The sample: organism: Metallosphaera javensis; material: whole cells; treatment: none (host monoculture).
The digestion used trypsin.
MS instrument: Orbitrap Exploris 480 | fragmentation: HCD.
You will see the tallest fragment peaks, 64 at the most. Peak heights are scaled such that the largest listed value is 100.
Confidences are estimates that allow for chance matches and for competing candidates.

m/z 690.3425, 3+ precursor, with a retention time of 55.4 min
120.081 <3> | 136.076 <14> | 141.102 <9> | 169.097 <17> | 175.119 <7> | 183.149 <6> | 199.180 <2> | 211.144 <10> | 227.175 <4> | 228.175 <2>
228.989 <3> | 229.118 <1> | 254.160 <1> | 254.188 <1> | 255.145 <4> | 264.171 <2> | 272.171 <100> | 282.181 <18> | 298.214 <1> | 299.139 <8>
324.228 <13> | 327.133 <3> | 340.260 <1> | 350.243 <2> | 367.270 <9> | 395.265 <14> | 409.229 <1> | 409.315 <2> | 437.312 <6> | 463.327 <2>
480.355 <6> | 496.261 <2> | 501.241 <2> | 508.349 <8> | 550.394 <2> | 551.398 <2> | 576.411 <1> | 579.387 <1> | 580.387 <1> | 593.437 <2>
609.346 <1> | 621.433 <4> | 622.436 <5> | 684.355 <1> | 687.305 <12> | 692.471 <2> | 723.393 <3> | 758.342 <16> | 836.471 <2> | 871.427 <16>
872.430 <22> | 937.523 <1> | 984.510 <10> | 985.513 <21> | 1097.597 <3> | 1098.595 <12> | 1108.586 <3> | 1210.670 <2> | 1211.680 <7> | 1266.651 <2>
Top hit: YYLDFTGTGNTLNLSHPR
Probability correct: 99%
Chemical formula: C93H137N25O29; Monoisotopic mass: 2068.0014 Da; Mass error: +2.1 ppm; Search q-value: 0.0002; Observed mass: 2068.006 Da
Identified fragments: 272.17 is y2; 136.08 is imm Y; 299.14 is a2; 175.12 is y1; 255.15 is y2-NH3; 1108.59 is y10; 327.13 is b2; 723.39 is y6; 120.08 is imm F; 496.26 is y4; 836.47 is y7; 1266.65 is y12; 409.23 is y3; 937.52 is y8; 684.36 is y13++; 609.35 is y5; 254.16 is y2-H2O
Apparently also in the isolation window: APLLLLAGENDPR (2+, m/z 689.89): 169.10 is b2; 282.18 is b3; 395.27 is b4; 501.24 is y4; 508.35 is b5; 621.43 is b6; 687.31 is y6; 692.47 is b7; 758.34 is y7; 871.43 is y8; 984.51 is y9; 1097.60 is y10; 1210.67 is y11